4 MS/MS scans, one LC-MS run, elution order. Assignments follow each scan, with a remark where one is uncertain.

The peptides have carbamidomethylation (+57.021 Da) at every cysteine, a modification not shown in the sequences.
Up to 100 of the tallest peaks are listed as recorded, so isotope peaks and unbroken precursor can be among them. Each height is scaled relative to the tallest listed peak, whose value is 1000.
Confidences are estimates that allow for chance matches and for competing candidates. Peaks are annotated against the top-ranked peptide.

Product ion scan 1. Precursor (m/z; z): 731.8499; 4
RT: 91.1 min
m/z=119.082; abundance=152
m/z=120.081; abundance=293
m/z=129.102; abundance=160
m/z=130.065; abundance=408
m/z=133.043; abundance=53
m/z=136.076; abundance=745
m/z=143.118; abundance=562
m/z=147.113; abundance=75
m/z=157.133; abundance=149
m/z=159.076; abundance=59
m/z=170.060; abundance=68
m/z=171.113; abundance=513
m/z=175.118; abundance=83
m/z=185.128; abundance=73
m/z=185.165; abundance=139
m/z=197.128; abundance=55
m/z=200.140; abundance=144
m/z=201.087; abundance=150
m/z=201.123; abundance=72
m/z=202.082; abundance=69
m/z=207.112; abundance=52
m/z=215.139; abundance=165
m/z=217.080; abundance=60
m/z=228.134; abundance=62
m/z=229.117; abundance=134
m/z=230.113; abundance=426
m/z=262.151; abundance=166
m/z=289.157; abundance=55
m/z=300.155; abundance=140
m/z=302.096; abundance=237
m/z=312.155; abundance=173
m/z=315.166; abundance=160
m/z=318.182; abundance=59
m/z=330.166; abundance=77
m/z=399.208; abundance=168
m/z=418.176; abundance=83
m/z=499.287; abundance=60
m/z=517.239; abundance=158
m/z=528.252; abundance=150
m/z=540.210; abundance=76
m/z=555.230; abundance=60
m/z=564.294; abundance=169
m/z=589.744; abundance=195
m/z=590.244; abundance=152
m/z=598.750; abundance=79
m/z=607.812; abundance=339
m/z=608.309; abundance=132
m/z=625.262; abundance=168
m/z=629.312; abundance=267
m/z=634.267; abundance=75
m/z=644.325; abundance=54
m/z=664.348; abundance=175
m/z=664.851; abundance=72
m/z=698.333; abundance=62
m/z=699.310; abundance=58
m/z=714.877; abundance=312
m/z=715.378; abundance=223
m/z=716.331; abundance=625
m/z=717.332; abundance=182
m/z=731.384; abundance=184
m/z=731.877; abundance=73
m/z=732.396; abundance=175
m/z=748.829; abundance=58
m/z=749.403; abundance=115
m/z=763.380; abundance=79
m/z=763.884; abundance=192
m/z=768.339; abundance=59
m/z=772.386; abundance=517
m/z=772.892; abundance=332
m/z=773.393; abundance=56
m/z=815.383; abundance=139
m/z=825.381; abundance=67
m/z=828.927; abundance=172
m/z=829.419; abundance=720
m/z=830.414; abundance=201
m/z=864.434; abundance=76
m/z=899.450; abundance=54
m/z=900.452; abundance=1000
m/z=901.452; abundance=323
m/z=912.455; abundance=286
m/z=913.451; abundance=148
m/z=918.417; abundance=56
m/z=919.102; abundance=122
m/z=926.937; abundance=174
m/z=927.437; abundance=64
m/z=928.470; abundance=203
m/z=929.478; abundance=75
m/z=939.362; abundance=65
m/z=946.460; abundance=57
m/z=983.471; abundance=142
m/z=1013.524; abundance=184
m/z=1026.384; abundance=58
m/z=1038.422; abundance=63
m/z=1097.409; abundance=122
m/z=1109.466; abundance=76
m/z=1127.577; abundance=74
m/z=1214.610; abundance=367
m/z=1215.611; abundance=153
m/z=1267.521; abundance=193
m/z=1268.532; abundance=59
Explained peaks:
ion	m/z
immonium C(cam)	133.043
immonium Y	136.076
a2+	143.118
internal-AL-CO	157.133
internal-AS	159.076
b2+	171.113
y1+	175.118
internal-AL	185.128
internal-TL-H2O	197.128
internal-NI-CO	200.140
internal-LS	201.123
internal-SN	202.082
internal-TL	215.139
internal-DT	217.080
internal-NI	228.134
internal-LD	229.117
internal-ASA	230.113
y2+	262.151
internal-ALD	300.155
internal-DDA	302.096
internal-LDT-H2O	312.155
internal-LSN	315.166
internal-LDT	330.166
y3+	399.208
internal-CEK	418.176
y4+	528.252
b10++	555.230
y10++	564.294
b11-H2O++	589.744
b11-H2O++ M+1	590.244
b11++	598.750
y11++	607.812
y11++ M+1	608.309
b12-H2O++	625.262
b12++	634.267
y12++	664.348
y12++ M+1	664.851
y6-NH3+	699.310
y13++	714.877
y13++ M+1	715.378
y6+	716.331
y6+ M+1	717.332
y14-H2O++	763.380
y14-NH3++	763.884
y14++	772.386
y14++ M+1	772.892
y14++ M+2	773.393
y15++	828.927
y7+	829.419
y16++	864.434
y17-NH3++	899.450
y8+	900.452
y8+ M+1	901.452
y25+++	918.417
y9+	1013.524
b9+	1038.422
b10+	1109.466
y10+	1127.577
y11+	1214.610
y11+ M+1	1215.611
b12+	1267.521
b12+ M+1	1268.532
Peptide candidates:
  VAYGCEKDDASALDTLSNIALSTEHSR as its M+1 isotope	very strong, 99%
Modified residues: only the fixed ones

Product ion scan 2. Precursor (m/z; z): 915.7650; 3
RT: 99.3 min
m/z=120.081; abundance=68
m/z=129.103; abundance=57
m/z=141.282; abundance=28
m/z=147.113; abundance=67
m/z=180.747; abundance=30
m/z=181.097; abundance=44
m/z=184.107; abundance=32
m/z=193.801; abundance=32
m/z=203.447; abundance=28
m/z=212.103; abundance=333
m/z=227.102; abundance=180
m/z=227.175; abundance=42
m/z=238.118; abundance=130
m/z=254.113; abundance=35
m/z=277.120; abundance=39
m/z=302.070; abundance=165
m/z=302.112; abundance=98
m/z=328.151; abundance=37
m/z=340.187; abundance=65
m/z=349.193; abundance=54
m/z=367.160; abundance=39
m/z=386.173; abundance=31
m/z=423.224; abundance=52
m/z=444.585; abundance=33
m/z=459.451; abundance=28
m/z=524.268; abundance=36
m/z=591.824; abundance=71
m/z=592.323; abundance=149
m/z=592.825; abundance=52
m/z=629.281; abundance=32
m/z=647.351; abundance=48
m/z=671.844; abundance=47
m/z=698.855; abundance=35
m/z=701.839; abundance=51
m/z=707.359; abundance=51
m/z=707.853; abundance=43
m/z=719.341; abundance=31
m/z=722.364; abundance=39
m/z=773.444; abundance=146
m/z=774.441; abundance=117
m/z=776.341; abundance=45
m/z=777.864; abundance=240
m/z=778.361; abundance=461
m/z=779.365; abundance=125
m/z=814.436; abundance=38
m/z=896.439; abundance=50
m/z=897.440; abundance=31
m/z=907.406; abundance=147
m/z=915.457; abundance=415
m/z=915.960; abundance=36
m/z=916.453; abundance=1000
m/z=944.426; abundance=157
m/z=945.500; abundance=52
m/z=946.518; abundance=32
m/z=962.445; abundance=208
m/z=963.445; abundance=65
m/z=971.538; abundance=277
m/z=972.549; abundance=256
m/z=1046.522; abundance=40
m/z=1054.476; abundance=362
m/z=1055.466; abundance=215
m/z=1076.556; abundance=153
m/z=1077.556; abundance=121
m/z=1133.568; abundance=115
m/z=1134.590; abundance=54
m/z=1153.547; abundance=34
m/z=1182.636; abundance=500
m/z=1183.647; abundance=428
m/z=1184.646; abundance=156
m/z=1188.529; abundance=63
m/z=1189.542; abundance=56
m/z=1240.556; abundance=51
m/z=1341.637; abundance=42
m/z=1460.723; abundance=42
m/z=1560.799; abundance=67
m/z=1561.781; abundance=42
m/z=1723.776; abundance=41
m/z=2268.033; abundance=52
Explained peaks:
ion	m/z
immonium F	120.081
y1-H2O+	129.103
y1+	147.113
internal-PEI	340.187
y3+	349.193
b5+	629.281
b12++	701.839
b6+	776.341
y7+	778.361
y7+ M+1	779.365
y8+	907.406
b8-H2O+	944.426
b8+	962.445
b8+ M+1	963.445
y9+	1054.476
y10+	1153.547
b10+	1188.529
b10+ M+1	1189.542
y12+	1341.637
Peptide candidates:
  AYHEQFSVPEITTSVFEPSNMMAK as its M+2 isotope	strong, 90%
Modified residues: none

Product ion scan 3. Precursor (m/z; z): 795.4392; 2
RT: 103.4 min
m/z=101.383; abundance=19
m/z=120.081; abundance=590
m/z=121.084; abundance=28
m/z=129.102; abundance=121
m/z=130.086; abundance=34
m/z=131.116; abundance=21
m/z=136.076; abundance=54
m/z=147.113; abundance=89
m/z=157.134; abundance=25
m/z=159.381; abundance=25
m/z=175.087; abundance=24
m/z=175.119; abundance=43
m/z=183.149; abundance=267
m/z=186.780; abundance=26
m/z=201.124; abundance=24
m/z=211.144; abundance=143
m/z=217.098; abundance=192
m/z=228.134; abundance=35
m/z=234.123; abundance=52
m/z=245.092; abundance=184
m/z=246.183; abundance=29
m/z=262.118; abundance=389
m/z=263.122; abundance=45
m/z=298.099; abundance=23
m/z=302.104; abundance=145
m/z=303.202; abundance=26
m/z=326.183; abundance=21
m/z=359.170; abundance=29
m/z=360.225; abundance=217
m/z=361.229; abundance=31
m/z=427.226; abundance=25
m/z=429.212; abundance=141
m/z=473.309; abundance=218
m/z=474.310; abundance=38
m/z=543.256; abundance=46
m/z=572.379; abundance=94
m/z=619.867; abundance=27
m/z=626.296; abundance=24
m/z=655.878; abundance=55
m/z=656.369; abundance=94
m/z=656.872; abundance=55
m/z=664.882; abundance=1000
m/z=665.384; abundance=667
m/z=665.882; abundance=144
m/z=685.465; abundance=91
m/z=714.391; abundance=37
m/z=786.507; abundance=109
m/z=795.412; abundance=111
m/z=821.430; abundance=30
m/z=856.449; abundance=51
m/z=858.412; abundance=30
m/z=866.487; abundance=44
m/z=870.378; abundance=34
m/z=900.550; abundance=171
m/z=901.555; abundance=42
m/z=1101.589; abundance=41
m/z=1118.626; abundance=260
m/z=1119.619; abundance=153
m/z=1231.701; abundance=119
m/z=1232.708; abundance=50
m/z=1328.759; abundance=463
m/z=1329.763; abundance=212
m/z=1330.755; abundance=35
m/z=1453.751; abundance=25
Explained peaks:
ion	m/z
immonium F	120.081
immonium F M+1	121.084
y1-H2O+	129.102
y1-NH3+	130.086
y1+	147.113
internal-PL-CO	183.149
internal-PL	211.144
internal-LGG	228.134
a2+	234.123
b2-NH3+	245.092
y2+	246.183
b2+	262.118
b2+ M+1	263.122
y3+	303.202
b3+	359.170
y4+	360.225
y4+ M+1	361.229
internal-PLW(diox)	429.212
y5+	473.309
y5+ M+1	474.310
internal-NPLW(diox)	543.256
y6+	572.379
y12-H2O++	655.878
y12-NH3++	656.369
y12-NH3++ M+1	656.872
y12++	664.882
y12++ M+1	665.384
y12++ M+2	665.882
y7+	685.465
y8+	786.507
y9+	900.550
y9+ M+1	901.555
y10-NH3+	1101.589
y10+	1118.626
y10+ M+1	1119.619
y11+	1231.701
y11+ M+1	1232.708
y12+	1328.759
y12+ M+1	1329.763
y12+ M+2	1330.755
Peptide candidates:
  FNPLW(diox)NTLVLGGVK	strong, 90%
Modified residues: dioxidation on W5

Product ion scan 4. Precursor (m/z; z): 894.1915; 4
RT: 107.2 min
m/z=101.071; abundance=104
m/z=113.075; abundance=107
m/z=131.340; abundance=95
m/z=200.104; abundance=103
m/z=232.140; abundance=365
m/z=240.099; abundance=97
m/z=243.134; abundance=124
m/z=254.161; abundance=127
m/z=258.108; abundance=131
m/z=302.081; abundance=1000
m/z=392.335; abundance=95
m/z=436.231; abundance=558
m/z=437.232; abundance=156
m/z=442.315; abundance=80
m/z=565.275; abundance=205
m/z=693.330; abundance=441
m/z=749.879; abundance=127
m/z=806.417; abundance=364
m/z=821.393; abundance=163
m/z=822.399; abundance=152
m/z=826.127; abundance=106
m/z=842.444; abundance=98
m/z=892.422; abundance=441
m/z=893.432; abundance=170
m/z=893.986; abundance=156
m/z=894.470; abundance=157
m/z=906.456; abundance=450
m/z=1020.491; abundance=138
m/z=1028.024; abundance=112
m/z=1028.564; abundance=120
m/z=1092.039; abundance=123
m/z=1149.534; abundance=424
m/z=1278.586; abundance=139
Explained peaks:
ion	m/z
immonium Q	101.071
internal-QA	200.104
y2+	232.140
internal-EQ-H2O	240.099
internal-EL	243.134
b2+	254.161
internal-EQ	258.108
y4+	436.231
y4+ M+1	437.232
y5+	565.275
y6+	693.330
b13++	749.879
b14++	806.417
y7+	821.393
y7+ M+1	822.399
y8+	892.422
y8+ M+1	893.432
b16++	906.456
y9+	1020.491
y10+	1149.534
y11+	1278.586
Peptide candidates:
  RPGQQNQDKVSPYIAELEQLEEQAQQEGFGR as its M+1 isotope	moderate, 80%
  RPGQQNQDKVSPYIAELEQ(deam)LEEQAQQEGFGR	very weak, 10%
The extra dalton could be deamidation or an isotope peak.

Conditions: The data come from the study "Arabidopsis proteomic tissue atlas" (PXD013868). The specimen is from Arabidopsis thaliana. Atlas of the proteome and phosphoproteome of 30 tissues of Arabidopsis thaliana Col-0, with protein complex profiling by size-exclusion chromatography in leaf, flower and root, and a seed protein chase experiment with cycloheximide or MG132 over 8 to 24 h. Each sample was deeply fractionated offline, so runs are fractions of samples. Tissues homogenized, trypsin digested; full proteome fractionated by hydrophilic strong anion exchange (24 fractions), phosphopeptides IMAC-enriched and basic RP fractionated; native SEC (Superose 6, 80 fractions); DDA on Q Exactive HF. The sample: strain: Columbia-0; genotype: wild type. Peptides were generated by digestion with trypsin. MS/MS on Q Exactive HF, fragmentation by HCD.